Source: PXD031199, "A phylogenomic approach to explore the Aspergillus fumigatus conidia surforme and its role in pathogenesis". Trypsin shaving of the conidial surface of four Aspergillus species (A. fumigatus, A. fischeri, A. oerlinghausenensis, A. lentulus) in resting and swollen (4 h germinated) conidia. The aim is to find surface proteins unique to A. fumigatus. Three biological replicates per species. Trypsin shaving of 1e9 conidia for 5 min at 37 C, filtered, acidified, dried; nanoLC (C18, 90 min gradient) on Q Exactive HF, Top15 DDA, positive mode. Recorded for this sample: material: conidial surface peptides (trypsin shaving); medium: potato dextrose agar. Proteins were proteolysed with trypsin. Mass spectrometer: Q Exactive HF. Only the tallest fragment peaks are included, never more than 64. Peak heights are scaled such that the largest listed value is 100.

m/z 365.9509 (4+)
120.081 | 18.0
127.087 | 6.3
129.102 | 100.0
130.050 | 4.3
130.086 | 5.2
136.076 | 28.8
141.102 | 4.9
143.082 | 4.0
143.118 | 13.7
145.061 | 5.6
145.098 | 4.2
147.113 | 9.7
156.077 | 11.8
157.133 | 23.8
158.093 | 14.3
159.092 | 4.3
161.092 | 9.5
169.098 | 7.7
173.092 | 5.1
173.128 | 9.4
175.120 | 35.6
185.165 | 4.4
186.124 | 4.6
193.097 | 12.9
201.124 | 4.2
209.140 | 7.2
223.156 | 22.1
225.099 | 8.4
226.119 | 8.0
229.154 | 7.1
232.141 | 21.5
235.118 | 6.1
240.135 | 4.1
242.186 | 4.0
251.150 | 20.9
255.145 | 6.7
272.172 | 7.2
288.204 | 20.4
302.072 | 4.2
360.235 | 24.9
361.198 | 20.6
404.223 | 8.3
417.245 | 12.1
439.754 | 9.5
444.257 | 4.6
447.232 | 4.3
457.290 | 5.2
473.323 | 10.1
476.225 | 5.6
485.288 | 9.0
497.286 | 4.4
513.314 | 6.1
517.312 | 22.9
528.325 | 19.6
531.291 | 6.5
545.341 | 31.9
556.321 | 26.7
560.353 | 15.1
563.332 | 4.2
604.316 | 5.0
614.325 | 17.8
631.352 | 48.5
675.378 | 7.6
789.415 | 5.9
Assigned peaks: {"y1": 175.120, "y2": 232.141, "y3": 360.235, "y4": 473.323, "y5": 560.353, "y6": 675.378, "y7": 789.415, "y1-17": 158.093, "a2": 161.092}
First choice: TSGLKNANDSLKGR
Chance of being right: 99%
Calculated mass: 1459.7743 Da | Precursor error: +0.1 ppm | Observed mass: 1459.774 Da